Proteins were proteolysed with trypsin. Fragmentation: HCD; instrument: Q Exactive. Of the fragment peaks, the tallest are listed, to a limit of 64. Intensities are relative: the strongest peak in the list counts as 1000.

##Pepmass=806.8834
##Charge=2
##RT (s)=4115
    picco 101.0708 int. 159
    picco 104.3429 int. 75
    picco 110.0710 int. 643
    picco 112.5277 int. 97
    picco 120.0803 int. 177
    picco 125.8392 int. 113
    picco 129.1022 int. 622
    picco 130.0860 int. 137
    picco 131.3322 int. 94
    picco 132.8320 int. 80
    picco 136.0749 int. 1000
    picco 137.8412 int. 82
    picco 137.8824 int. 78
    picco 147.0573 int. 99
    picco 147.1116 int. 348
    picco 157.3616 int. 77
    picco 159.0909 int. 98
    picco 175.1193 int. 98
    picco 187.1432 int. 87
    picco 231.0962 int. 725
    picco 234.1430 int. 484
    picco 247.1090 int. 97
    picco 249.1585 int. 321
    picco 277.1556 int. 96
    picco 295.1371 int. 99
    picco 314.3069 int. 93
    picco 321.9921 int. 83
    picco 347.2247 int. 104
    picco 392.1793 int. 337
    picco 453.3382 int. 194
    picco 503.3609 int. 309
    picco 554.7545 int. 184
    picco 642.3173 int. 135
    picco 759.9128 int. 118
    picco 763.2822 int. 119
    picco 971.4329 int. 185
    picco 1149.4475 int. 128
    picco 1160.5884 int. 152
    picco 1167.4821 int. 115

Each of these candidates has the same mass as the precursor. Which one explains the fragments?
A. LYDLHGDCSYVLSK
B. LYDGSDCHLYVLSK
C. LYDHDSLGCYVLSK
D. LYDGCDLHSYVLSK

Chosen: A (LYDLHGDCSYVLSK).

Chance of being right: 99%
Peak labels: y1 at 147.1116; y2 at 234.1430; y3 at 347.2247; y9 at 971.4329; y10²⁺ at 554.7545; b2 at 277.1556; b3 at 392.1793; b5 at 642.3173; b10 at 1167.4821; y1-H2O at 129.1022; y1-NH3 at 130.0860; b10-H2O at 1149.4475; a2 at 249.1585; imm(H) at 110.0710; imm(Y) at 136.0749